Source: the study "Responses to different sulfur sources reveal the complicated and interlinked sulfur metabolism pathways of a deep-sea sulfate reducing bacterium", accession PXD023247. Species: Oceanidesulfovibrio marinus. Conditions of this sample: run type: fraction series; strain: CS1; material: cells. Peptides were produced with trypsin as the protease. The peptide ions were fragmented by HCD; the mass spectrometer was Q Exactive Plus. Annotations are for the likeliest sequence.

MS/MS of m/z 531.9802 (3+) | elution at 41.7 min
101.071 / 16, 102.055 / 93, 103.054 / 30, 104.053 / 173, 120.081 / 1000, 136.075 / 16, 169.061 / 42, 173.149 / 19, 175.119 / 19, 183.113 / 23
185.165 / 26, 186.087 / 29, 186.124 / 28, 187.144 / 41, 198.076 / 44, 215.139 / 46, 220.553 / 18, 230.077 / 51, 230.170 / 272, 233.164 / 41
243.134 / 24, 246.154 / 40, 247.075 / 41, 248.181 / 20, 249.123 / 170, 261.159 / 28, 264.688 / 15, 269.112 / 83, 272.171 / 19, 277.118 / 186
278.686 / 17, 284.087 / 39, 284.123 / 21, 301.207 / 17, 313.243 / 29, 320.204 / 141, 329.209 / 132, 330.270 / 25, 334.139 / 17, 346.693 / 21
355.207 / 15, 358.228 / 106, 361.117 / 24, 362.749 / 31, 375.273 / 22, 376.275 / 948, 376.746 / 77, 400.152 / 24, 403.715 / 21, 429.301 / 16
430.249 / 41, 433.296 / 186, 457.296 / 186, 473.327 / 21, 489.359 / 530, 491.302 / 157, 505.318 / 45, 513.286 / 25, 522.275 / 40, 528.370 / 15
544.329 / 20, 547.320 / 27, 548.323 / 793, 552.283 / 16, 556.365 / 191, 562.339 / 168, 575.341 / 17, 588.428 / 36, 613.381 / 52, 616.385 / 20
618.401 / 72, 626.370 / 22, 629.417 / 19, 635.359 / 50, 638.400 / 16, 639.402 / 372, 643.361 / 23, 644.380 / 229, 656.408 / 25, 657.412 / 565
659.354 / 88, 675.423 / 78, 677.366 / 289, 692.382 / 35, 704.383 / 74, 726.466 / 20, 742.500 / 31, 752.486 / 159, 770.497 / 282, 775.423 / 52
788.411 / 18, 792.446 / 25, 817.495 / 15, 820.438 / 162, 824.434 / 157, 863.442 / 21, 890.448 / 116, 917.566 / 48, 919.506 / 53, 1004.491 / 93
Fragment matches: [(376.275, "y1 +K(+229.16)"), (491.302, "y2 +D"), (246.154, "y2++"), (548.323, "y3 +G"), (677.366, "y4 +E"), (824.434, "y5 +F"), (358.228, "b1 +(+229.16)-Q"), (457.296, "b2 +V"), (556.365, "b3 +V"), (657.412, "b4 +T"), (770.497, "b5 +I"), (917.566, "b6 +F"), (659.354, "y4-H2O"), (403.715, "y5-H2O++"), (919.506, "y6-H2O"), (639.402, "b4-H2O"), (752.486, "b5-H2O"), (429.301, "a2"), (528.370, "a3"), (629.417, "a4"), (742.500, "a5"), (187.144, "internal TI-CO"), (215.139, "internal TI"), (233.164, "internal IF-CO"), (249.123, "internal FE-CO"), (261.159, "internal IF"), (277.118, "internal FE"), (334.139, "internal FEG"), (101.071, "imm Q"), (102.055, "imm E"), (120.081, "imm F"), (230.170, "tag ion")]
Best candidate: (+229.16)-QVVTIFEGDK(+229.16), 99%
Modified residues: a TMT 6/10/11-plex tag on the N-terminus and a TMT 6/10/11-plex tag on K10
Precursor error: +0.5 ppm
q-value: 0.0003
Order taken from the database: none